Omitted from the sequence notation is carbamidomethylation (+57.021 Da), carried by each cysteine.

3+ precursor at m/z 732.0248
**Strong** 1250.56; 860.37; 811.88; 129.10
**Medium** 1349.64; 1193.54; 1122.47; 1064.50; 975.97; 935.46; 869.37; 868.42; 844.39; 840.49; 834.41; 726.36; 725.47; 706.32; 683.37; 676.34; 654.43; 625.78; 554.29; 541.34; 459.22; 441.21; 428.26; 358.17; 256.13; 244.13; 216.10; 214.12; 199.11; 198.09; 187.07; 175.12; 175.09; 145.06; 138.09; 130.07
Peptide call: SGVNTLTTAVGEETGTNT[Dehydrated]GKM[Oxidation]K [75%]; or SGVNTLTTAVGEETGT[Dehydrated]NTGKM[Oxidation]K [5%]
Species: Nitrososphaera viennensis | Measured neutral mass: 2193.053 Da
Annotated peaks for the first candidate: 676.34 (y6); 834.41 (y8); 935.46 (y9); 1064.50 (y10); 1193.54 (y11); 1250.56 (y12); 625.78 (y12 2+); 1349.64 (y13); 811.88 (y16 2+); 868.42 (y17 2+); 975.97 (y19 2+); 145.06 (b2); 244.13 (b3); 358.17 (b4); 459.22 (b5); 129.10 (y1-H2O); 441.21 (b5-H2O); 554.29 (b6-H2O); 726.36 (parent-NH3 3+); 187.07 (int(GE)); 198.09 (int(NT[Dehydrated])); 214.12 (int(VN)); 216.10 (int(NT))

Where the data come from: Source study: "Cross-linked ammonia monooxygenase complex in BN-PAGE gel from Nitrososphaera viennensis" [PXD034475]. Sampled organism(s): Nitrososphaera viennensis EN76. Sample conditions: strain: EN76; material: membrane protein complex (ammonia monooxygenase band); treatment: DSSO cross-linking; medium: freshwater medium with ammonium chloride and pyruvate, continuous culture; extract: DDM membrane extract, BN-PAGE band 7. The protease used was trypsin. How were the spectra acquired? On Q Exactive HF, using HCD.